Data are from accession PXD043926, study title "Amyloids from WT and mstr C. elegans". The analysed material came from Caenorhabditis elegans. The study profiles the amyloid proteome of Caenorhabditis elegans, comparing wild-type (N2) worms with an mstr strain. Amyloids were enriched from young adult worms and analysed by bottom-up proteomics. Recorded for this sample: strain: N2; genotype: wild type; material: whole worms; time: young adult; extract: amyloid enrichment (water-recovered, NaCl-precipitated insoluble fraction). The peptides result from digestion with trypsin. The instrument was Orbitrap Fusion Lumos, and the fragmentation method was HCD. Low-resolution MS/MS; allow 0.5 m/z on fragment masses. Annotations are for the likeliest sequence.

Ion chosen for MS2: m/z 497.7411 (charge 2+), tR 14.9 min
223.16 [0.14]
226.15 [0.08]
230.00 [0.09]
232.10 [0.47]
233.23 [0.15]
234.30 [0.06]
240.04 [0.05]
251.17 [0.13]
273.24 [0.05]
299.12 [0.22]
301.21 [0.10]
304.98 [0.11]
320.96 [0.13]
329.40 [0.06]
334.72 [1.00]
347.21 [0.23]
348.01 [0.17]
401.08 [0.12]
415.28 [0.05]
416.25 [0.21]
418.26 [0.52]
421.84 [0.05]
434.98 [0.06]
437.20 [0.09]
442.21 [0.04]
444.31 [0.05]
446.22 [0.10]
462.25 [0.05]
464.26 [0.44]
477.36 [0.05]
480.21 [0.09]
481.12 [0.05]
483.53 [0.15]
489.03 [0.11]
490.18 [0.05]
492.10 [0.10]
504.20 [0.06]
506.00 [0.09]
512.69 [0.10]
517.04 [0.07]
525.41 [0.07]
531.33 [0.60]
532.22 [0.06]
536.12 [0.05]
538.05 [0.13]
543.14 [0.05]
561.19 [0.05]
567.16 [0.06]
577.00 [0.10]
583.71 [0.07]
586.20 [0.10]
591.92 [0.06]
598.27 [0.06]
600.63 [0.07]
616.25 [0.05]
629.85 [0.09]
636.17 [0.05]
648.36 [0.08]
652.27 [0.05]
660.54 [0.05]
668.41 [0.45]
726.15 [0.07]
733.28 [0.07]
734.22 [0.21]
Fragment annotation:
232.10 → y2 +GR
347.21 → y3 +N(deam)
418.26 → y4 +A
531.33 → y5 +L
668.41 → y6 +H
334.72 → y6(2+)
416.25 → y7(2+) +Y
464.26 → b3 +YYH
648.36 → b5 +LA
446.22 → b3-H2O
299.12 → a2
489.03 → parent-H2O(2+)
532.22 → y5 isotope
Peptide: YYHLAN(deam)GR
Reliability: 0.95
Theoretical neutral mass: 993.4668 Da
Precursor mass error: +0.8 ppm
Share of listed intensity explained: 52%
Bond coverage: 6 of 7
Protein's organism: Caenorhabditis elegans
Precursor neutral mass: 993.468 Da